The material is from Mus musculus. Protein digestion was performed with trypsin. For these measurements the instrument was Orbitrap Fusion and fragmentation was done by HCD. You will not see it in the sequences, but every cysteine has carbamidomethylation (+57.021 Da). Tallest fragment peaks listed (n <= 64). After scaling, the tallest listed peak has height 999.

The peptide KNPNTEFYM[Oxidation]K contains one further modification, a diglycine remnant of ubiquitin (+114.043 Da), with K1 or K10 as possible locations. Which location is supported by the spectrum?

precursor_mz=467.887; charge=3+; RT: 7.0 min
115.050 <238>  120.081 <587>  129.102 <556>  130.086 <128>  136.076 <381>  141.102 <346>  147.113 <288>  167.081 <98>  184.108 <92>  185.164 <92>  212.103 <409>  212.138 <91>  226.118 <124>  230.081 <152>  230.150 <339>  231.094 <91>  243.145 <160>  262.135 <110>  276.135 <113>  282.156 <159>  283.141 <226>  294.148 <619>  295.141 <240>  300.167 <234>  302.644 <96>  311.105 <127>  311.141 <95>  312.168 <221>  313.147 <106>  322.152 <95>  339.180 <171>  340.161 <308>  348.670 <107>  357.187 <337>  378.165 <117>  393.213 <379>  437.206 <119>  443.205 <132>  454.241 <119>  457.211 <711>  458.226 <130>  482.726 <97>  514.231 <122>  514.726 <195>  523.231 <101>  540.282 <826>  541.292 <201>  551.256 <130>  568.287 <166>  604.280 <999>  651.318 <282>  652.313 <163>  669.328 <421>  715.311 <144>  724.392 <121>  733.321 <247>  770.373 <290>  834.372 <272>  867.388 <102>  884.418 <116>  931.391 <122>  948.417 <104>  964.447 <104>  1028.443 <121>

K1, not K10, is consistent with y2 at 294.148, y3 at 457.211 and y4 at 604.280. K1 is the modified position, so the peptide reads K[GG]NPNTEFYM[Oxidation]K.

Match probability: 0.99
Assignments: 120.08 is imm F; 129.10 is y1-H2O; 130.09 is y1-NH3; 136.08 is imm Y; 147.11 is y1; 184.11 is NP-CO internal; 212.10 is NP internal; 230.15 is y2-CH4SO; 276.14 is b4-NH3 2+; 294.15 is y2; 302.64 is y4 2+; 311.11 is YM[Oxidation] internal; 311.14 is FY internal; 339.18 is b2-H2O; 340.16 is b2-NH3; 357.19 is b2; 378.17 is TEF internal; 393.21 is y3-CH4SO; 454.24 is b3; 457.21 is y3; 514.23 is y8-H2O 2+; 514.73 is y8-NH3 2+; 523.23 is y8 2+; 540.28 is y4-CH4SO; 551.26 is b4-NH3; 568.29 is b4; 604.28 is y4; 651.32 is b5-H2O; 652.31 is b5-NH3; 669.33 is b5; 715.31 is y5-H2O; 733.32 is y5; 770.37 is y6-CH4SO; 834.37 is y6; 884.42 is y7-CH4SO; 931.39 is y7-NH3; 948.42 is y7; 1028.44 is y8-NH3